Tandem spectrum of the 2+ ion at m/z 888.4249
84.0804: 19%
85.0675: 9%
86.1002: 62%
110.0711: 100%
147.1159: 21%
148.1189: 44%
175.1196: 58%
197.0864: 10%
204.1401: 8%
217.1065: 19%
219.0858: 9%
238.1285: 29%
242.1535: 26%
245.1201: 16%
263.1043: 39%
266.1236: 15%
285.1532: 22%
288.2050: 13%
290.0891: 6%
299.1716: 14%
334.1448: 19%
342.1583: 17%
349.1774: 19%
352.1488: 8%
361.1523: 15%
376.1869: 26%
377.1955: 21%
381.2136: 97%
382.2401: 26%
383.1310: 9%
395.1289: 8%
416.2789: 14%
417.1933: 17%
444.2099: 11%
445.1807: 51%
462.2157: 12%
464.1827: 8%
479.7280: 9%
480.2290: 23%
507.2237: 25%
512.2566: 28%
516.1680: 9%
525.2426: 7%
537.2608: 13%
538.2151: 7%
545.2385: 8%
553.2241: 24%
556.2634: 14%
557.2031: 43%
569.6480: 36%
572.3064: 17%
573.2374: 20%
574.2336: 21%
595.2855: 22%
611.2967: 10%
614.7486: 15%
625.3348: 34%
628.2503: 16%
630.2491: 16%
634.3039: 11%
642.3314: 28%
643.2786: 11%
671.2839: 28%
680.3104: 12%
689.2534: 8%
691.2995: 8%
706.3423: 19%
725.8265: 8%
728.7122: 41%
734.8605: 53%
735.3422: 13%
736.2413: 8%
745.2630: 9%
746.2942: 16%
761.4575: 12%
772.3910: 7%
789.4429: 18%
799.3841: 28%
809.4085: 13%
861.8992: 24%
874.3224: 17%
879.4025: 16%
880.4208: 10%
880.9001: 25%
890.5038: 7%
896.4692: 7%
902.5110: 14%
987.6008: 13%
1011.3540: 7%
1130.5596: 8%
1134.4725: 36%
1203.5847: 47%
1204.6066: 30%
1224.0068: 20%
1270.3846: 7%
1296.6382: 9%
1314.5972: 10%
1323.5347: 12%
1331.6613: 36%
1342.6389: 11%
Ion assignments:
175.1196 → y1 +R
288.2050 → y2 +L
642.3314 → y5 +PEQ
789.4429 → y6 +F
902.5110 → y7 +I
1203.5847 → y10 +GDE
1331.6613 → y11 +Q
734.8605 → y12++ +H
445.1807 → b4
573.2374 → b5 +Q
630.2491 → b6 +G
745.2630 → b7 +D
874.3224 → b8 +E
1134.4725 → b10 +IF
625.3348 → y5-NH3
772.3910 → y6-NH3
1314.5972 → y11-NH3
725.8265 → y12-H2O++
545.2385 → a5
879.4025 → precursor-H2O++
110.0711 → Imm-H
1204.6066 → y10 isotope
Peptide matches: {"GSYHQGDEIFPEQLR": "very high"}
Molecular formula: C78H114N22O26
Calculated mass: 1774.8275 Da
Precursor error: +4.4 ppm
Share of listed intensity explained: 31%
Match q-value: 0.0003
Protein: Uncharacterized protein LOC102654965 (102654965, A0A7M7IKL3)
Organism: Apis mellifera

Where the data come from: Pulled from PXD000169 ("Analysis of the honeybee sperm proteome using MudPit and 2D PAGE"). Sample: Apis mellifera. Recorded for this sample: material: sperm; time: adult male, 2-3 weeks after emergence; method: MudPIT, strong cation exchange then C18, Agilent QTOF. Digested with trypsin.